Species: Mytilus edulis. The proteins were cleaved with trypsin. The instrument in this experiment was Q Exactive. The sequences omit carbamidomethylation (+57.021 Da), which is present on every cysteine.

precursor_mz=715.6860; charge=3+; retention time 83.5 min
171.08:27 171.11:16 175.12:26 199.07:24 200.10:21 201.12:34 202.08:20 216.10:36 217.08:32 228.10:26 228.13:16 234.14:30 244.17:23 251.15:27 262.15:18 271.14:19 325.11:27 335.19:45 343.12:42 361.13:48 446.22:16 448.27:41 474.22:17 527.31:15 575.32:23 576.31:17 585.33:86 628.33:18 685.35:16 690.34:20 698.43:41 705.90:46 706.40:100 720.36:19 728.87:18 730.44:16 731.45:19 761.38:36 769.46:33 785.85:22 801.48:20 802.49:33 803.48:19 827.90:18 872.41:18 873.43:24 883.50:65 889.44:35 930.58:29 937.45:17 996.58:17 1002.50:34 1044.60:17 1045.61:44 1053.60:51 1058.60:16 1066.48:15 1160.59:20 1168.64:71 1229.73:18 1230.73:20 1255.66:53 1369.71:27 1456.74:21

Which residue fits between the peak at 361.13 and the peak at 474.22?
That is a gap of 113.09, so it matches leucine or isoleucine (L/I) (residue mass 113.08).

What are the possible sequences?
GSTDINTSNSN[Deamidated]GLNALHLTSK
Assignment confidence: 0.99
Could also be: none

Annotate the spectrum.
y2 = 234.14, y3 = 335.19, y4 = 448.27, y5 = 585.33, y7 = 769.46, y8 = 883.50, y9 = 996.58, y10 = 1053.60, y10 2+ = 527.31, y11 = 1168.64, y12 = 1255.66, y12 2+ = 628.33, y13 = 1369.71, y13 2+ = 685.35, y14 = 1456.74, y14 2+ = 728.87, b4 = 361.13, b5 = 474.22, y14-NH3 2+ = 720.36, y16-NH3 2+ = 827.90, b3-H2O = 228.10, b4-H2O = 343.12, a5 = 446.22, int GL = 171.11, int TD-H2O = 199.07, int SN = 202.08, int NT = 216.10, int TD = 217.08, int IN = 228.13, int LH = 251.15